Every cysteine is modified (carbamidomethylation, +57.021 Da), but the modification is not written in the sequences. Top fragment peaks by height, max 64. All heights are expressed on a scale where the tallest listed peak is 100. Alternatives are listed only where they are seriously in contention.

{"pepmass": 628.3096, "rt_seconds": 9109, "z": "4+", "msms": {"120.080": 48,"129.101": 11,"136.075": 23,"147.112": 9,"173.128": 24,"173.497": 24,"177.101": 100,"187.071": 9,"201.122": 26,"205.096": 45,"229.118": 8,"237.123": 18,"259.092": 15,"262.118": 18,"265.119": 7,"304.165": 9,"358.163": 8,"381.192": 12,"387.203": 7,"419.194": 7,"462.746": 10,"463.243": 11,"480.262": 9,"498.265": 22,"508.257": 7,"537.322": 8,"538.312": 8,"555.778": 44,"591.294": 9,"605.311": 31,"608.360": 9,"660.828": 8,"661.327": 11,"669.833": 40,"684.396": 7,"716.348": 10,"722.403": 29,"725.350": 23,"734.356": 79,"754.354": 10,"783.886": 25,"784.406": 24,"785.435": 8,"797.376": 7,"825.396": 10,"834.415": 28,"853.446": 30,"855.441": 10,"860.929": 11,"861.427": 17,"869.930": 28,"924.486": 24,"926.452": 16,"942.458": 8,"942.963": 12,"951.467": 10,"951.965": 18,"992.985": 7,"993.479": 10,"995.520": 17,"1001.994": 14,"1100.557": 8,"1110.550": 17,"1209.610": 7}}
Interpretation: GFGFVTYATVEEVDAAMNARPHK
Confidence in the match: firm
Chemical formula: C112H168N30O34S
Calculated mass: 2509.2060 Da
Share of listed intensity explained: 88%
Backbone bonds with an ion: 18 of 22
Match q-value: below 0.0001
Protein's organism: Mus musculus
Precursor neutral mass: 2509.209 Da
Labelled peaks: immonium F = 120.08 | y1-H2O = 129.10 | immonium Y = 136.08 | y1 = 147.11 | internal-VT-CO = 173.13 | a2 = 177.10 | internal-DA = 187.07 | internal-VT = 201.12 | b2 = 205.10 | internal-VE = 229.12 | internal-TY-CO = 237.12 | internal-EE = 259.09 | b3 = 262.12 | internal-TY = 265.12 | internal-GFV = 304.17 | internal-VEE = 358.16 | y8(2+) = 462.75 | a5 = 480.26 | y9(2+) = 498.27 | b5 = 508.26 | y4 = 537.32 | y10(2+) = 555.78 | b6-H2O = 591.29 | y11(2+) = 605.31 | y5 = 608.36 | y12-H2O(2+) = 660.83 | y12-NH3(2+) = 661.33 | y12(2+) = 669.83 | y6 = 722.40 | y13-H2O(2+) = 725.35 | y13(2+) = 734.36 | b7-H2O = 754.35 | y14(2+) = 783.89 | b8-H2O = 825.40 | y15(2+) = 834.42 | y7 = 853.45 | y16-H2O(2+) = 860.93 | y16-NH3(2+) = 861.43 | y16(2+) = 869.93 | y8 = 924.49 | b9-H2O = 926.45 | y17-H2O(2+) = 942.46 | y17-NH3(2+) = 942.96 | y17(2+) = 951.47 | y17(2+) isotope = 951.97 | y18-H2O(2+) = 992.99 | y18-NH3(2+) = 993.48 | y9 = 995.52 | y18(2+) = 1001.99 | y10 = 1110.55 | y11 = 1209.61

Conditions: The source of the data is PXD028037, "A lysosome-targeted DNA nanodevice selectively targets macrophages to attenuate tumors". The origin of the sample is Mus musculus. Digestion enzyme: trypsin. The measurements used Orbitrap Fusion Lumos as the mass spectrometer and HCD for fragmentation.